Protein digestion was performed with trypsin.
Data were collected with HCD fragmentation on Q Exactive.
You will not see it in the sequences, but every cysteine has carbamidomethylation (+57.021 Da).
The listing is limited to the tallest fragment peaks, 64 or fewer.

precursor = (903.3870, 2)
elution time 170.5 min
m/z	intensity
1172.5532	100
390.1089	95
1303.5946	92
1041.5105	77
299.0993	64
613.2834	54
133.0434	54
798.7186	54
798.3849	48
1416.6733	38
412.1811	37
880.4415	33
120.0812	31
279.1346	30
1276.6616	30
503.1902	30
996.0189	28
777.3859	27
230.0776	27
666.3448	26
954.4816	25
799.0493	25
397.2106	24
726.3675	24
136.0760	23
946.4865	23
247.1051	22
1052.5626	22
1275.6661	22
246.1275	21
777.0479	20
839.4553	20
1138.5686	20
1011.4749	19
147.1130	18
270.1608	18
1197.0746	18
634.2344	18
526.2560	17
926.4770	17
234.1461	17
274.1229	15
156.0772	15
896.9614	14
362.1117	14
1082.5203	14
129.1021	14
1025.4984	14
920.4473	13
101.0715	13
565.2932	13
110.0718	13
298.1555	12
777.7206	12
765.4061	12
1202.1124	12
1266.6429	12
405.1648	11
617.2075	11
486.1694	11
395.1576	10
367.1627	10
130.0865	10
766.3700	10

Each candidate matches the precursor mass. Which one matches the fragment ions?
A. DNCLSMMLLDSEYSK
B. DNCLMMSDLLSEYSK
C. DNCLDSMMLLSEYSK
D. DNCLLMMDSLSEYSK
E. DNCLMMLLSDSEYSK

B - DNCLMMSDLLSEYSK.

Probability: 99%
Matched peaks: 129.1021 -> y1-18, 130.0865 -> y1-17, 133.0434 -> imm C(cam), 136.0760 -> imm Y, 147.1130 -> y1, 230.0776 -> b2, 234.1461 -> y2, 246.1275 -> internal CL-28, 274.1229 -> internal CL, 362.1117 -> a3, 390.1089 -> b3, 397.2106 -> y3, 405.1648 -> internal CLM, 486.1694 -> b4-17, 503.1902 -> b4, 526.2560 -> y4, 613.2834 -> y5, 617.2075 -> b5-17, 634.2344 -> b5, 726.3675 -> y6, 839.4553 -> y7, 954.4816 -> y8, 1041.5105 -> y9, 1172.5532 -> y10, 1303.5946 -> y11, 1416.6733 -> y12